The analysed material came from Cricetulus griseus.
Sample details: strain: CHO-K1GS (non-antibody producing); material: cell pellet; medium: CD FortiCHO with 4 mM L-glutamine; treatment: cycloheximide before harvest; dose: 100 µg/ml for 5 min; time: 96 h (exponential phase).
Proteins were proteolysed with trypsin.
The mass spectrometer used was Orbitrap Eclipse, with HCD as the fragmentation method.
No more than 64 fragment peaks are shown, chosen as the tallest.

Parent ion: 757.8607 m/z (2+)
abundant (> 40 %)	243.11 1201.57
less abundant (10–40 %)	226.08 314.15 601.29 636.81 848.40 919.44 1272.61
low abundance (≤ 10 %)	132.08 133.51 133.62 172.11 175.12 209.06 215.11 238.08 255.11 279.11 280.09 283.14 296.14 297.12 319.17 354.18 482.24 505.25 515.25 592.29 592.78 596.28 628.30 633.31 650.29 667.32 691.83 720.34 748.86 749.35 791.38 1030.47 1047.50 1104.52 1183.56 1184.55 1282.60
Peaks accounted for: y1 = 175.12 | a2 = 215.11 | b2-NH3 = 226.08 | b2 = 243.11 | int. PGQ = 283.14 | b3-H2O = 296.14 | b3-NH3 = 297.12 | b3 = 314.15 | y3 = 319.17 | int. QAPG = 354.18 | int. PGQAGA = 482.24 | y4 = 505.25 | y10-H2O++ = 515.25 | y12-H2O++ = 592.29 | y12-NH3++ = 592.78 | b6 = 596.28 | y12++ = 601.29 | y13-NH3++ = 628.30 | y5 = 633.31 | y13++ = 636.81 | b7-NH3 = 650.29 | b7 = 667.32 | y14-H2O++ = 691.83 | y6 = 720.34 | precursor-H2O++ = 748.86 | precursor-NH3++ = 749.35 | y7 = 791.38 | y8 = 848.40 | y9 = 919.44 | y10-NH3 = 1030.47 | y10 = 1047.50 | y11 = 1104.52 | y12-H2O = 1183.56 | y12-NH3 = 1184.55 | y12 = 1201.57 | y13 = 1272.61
Proposed sequence: NQAPGQAGASQWGSR
Reliability: secure, 99%
Formula: C62H95N23O22
Precursor error: +3.1 ppm
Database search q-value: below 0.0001
Neutral mass: 1513.707 Da
Order not fixed by the main ion series: N1-Q2, G13-S14